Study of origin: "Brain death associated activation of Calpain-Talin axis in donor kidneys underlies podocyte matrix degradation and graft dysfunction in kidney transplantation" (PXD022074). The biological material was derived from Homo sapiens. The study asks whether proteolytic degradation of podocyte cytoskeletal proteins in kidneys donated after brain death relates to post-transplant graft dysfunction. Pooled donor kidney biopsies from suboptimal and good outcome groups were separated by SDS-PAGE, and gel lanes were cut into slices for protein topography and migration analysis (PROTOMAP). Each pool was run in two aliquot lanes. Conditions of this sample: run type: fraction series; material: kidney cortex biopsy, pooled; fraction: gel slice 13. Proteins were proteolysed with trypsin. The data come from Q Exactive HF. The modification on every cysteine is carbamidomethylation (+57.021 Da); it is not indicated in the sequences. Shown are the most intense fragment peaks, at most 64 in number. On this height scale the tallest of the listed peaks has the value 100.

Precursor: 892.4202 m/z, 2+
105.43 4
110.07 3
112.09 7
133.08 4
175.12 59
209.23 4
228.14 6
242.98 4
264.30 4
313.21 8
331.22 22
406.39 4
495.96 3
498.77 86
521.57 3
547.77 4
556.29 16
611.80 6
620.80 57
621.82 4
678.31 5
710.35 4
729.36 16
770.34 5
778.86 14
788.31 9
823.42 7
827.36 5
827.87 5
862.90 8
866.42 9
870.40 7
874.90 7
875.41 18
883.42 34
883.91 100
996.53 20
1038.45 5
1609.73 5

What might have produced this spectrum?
{"LNSNDEDIHTANERR": "high"}

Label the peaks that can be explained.
883.91 is prec-NH3++, 498.77 is y8++, 175.12 is y1+, 620.80 is y10++, 883.42 is prec-H2O++, 331.22 is y2+, 996.53 is y8+, 556.29 is y9++, 729.36 is y6-NH3+, 778.86 is y13++, 866.42 is y7-NH3+, 788.31 is b7+, 313.21 is y2-H2O+, 112.09 is imm R-NH3, 611.80 is y10-H2O++, 228.14 is b2+, 827.87 is y14-NH3++ isotope, 1609.73 is b14+, 770.34 is y13-NH3++, 1038.45 is b9+, 678.31 is y11++, 827.36 is y14-NH3++, 547.77 is y9-NH3++, 110.07 is imm H

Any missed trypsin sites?
1, C-terminal to R14.